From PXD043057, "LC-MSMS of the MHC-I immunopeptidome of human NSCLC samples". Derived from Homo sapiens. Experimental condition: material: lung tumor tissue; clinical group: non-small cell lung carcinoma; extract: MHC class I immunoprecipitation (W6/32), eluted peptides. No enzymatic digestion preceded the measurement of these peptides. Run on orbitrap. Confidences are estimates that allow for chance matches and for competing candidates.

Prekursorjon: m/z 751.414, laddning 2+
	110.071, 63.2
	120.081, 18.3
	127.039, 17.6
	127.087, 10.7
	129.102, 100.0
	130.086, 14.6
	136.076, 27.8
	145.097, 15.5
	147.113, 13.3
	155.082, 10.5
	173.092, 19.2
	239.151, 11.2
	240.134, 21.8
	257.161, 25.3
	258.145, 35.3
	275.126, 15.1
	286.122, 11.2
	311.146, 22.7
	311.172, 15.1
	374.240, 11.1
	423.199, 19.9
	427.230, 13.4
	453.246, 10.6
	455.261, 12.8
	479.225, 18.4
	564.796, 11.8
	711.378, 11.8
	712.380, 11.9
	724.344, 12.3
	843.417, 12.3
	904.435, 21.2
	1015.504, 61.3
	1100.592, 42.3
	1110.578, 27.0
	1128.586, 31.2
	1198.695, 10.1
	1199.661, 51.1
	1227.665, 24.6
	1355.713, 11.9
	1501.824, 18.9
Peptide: ATMYTRYKIVQK - 99%
Mods: none
Theoretical neutral mass: 1500.8123 Da
Protein match: DNA damage-regulated autophagy modulator protein 1 (DRAM1, Q8N682)
Protein positions: 69-80
Species: Homo sapiens
Marked peaks:
	110.071, 63.2 = unassigned
	120.081, 18.3 = unassigned
	127.039, 17.6 = unassigned
	127.087, 10.7 = unassigned
	129.102, 100.0 = y1-18
	130.086, 14.6 = y1-17
	136.076, 27.8 = immonium Y
	145.097, 15.5 = a2
	147.113, 13.3 = y1
	155.082, 10.5 = b2-18
	173.092, 19.2 = b2
	239.151, 11.2 = unassigned
	240.134, 21.8 = unassigned
	257.161, 25.3 = y2-18
	258.145, 35.3 = y2-17
	275.126, 15.1 = unassigned
	286.122, 11.2 = b3-18
	311.146, 22.7 = unassigned
	311.172, 15.1 = unassigned
	374.240, 11.1 = y3
	423.199, 19.9 = unassigned
	427.230, 13.4 = unassigned
	453.246, 10.6 = unassigned
	455.261, 12.8 = unassigned
	479.225, 18.4 = unassigned
	564.796, 11.8 = b9^2
	711.378, 11.8 = unassigned
	712.380, 11.9 = unassigned
	724.344, 12.3 = b6
	843.417, 12.3 = unassigned
	904.435, 21.2 = unassigned
	1015.504, 61.3 = b8
	1100.592, 42.3 = a9
	1110.578, 27.0 = b9-18
	1128.586, 31.2 = b9
	1198.695, 10.1 = y9
	1199.661, 51.1 = a10
	1227.665, 24.6 = b10
	1355.713, 11.9 = b11
	1501.824, 18.9 = p